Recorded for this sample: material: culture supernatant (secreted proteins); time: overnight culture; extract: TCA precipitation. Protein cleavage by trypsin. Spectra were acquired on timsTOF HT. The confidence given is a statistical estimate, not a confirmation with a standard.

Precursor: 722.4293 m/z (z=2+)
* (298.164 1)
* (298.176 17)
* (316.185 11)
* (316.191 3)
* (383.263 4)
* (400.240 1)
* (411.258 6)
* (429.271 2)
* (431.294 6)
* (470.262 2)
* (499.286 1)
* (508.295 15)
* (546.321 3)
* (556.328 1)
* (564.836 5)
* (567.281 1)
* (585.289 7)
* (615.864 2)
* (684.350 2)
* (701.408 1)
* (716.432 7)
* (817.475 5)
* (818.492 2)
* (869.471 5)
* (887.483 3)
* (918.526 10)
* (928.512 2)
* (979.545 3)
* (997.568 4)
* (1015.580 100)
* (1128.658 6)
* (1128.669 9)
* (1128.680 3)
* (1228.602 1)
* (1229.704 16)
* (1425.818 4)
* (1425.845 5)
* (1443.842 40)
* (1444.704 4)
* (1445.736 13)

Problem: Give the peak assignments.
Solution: 431.29 = y4, 546.32 = y5, 716.43 = y7, 817.48 = y8, 918.53 = y9, 1015.58 = y10, 508.30 = y10(2+), 1128.66 = y11, 564.84 = y11(2+), 1229.70 = y12, 316.19 = b3, 429.27 = b4, 400.24 = y8-H2O(2+), 997.57 = y10-H2O, 499.29 = y10-H2O(2+), 556.33 = y11-NH3(2+), 298.18 = b3-H2O, 411.26 = b4-H2O, 1443.84 = prec, 470.26 = int PTTGI, 585.29 = int PTTGID

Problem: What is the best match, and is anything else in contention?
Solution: TLTLPTTGIDVGKK
Probability: 0.99

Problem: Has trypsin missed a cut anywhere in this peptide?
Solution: Total missed: 1 (after K13).

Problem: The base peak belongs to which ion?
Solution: The peak at m/z 1015.580 belongs to y10, i.e. the last 10 residues (PTTGIDVGKK), charge 1+.

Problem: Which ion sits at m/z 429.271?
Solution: The signal at m/z 429.271 corresponds to b4, namely the first 4 residues (TLTL), charge 1+.

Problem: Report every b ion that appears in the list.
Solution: b3 and b4.